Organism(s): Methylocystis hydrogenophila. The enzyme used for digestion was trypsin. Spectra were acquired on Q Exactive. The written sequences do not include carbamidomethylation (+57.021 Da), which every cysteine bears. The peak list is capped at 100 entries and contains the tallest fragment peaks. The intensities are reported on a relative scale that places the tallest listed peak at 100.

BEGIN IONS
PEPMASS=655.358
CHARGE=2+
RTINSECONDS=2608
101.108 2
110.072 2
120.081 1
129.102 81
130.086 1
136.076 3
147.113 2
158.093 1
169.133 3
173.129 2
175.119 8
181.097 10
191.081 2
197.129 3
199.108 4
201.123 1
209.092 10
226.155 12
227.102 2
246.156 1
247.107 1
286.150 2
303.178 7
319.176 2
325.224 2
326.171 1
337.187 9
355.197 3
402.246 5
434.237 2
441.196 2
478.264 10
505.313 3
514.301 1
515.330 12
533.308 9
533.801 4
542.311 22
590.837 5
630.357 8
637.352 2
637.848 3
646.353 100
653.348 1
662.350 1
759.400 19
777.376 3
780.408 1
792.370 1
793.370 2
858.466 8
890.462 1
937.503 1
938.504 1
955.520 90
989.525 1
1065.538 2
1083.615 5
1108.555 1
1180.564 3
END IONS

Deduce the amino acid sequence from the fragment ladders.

Precursor: m/z 655.358; charge: 2+; neutral mass: 1308.701 Da.

In the y series, reading runs from the C-terminus and begins at water plus a proton (19.018):
y1 175.119: +156.101 = R
y2 246.156: +71.037 = A
y3 303.178: +57.022 = G
y4 402.246: +99.068 = V
y5 515.330: +113.084 = L/I
y6 630.357: +115.027 = D
y7 759.400: +129.043 = E
y8 858.466: +99.066 = V
y9 955.520: +97.054 = P
y10 1083.615: +128.095 = K
The last y ion falls 226.09 short of MH+, which corresponds to possibly E + P

b ladder, read from the N-terminal end, beginning with a proton (1.007):
b2 227.102: +226.095 = possibly E + P
b3 355.197: +128.095 = K

Putting the steps together: <gap 226.095>KPVEDLVGAR. This is not a full sequence. Each L may be isoleucine.

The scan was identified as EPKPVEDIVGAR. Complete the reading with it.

The gap of 226.095 is EP, calculated 226.095.
Its calculated mass is 1308.704 Da, and the precursor gives 1308.701.

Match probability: 0.99
Fragment ions:
- 101.108: immonium K
- 158.093: y1-NH3+
- 169.133: int. PV-CO
- 175.119: y1+
- 197.129: int. PV
- 199.108: a2+
- 209.092: b2-H2O+
- 226.155: int. PK
- 227.102: b2+
- 246.156: y2+
- 286.150: y3-NH3+
- 303.178: y3+
- 325.224: int. KPV
- 326.171: int. PVE
- 337.187: b3-H2O+
- 355.197: b3+
- 402.246: y4+
- 434.237: b4-H2O+
- 441.196: int. PVED
- 478.264: y9++
- 515.330: y5+
- 533.308: b5-H2O+
- 533.801: y10-NH3++
- 542.311: y10++
- 590.837: y11++
- 630.357: y6+
- 646.353: parent-H2O++
- 653.348: int. PVEDIV
- 662.350: b6-H2O+
- 759.400: y7+
- 777.376: b7-H2O+
- 858.466: y8+
- 890.462: b8-H2O+
- 937.503: y9-H2O+
- 938.504: y9-H2O+ isotope
- 955.520: y9+
- 989.525: b9-H2O+
- 1083.615: y10+